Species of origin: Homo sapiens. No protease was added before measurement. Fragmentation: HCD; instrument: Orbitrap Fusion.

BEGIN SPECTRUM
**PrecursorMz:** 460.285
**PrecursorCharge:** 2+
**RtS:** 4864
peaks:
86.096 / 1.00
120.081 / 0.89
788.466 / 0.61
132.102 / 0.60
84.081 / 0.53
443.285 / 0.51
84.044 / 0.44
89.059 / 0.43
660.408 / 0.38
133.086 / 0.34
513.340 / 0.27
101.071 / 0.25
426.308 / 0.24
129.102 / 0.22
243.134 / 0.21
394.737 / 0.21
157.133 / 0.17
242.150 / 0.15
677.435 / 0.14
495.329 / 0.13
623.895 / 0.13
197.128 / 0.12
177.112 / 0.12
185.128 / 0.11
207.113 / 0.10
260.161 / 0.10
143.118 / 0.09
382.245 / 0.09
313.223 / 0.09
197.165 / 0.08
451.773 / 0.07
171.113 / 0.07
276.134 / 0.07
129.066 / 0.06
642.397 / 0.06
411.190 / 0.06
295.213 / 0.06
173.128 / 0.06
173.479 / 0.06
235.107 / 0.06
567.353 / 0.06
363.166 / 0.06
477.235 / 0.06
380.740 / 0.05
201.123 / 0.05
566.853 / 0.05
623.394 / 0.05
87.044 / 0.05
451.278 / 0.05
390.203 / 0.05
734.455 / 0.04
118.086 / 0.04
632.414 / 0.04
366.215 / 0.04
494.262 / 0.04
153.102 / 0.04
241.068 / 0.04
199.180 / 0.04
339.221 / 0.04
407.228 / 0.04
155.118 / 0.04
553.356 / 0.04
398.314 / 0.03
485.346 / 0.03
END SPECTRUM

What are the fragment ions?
[(84.044, "imm. Q-NH3"), (84.081, "imm. K-NH3"), (86.096, "imm. L/I"), (101.071, "imm. Q"), (120.081, "imm. F"), (132.102, "y1"), (157.133, "int(LA-CO)"), (173.128, "int(LS-CO)"), (185.128, "int(LA)"), (201.123, "int(LS)"), (207.113, "int(SF-CO)"), (235.107, "int(SF)"), (242.150, "y2-H2O"), (243.134, "y2-NH3"), (260.161, "y2"), (276.134, "int(FQ)"), (295.213, "b3-H2O"), (313.223, "b3"), (363.166, "int(SFQ)"), (390.203, "y3-NH3"), (394.737, "b7++"), (398.314, "a4"), (407.228, "y3"), (426.308, "b4"), (451.278, "precursor-H2O++"), (451.773, "precursor-NH3++"), (477.235, "y4-NH3"), (485.346, "a5"), (494.262, "y4"), (495.329, "b5-H2O"), (513.340, "b5"), (632.414, "a6"), (642.397, "b6-H2O"), (660.408, "b6"), (788.466, "b7")]

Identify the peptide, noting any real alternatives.
KLALSFQL [confident]

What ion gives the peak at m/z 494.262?
m/z 494.262 corresponds to y4, i.e. the last 4 residues (SFQL), charge 1+.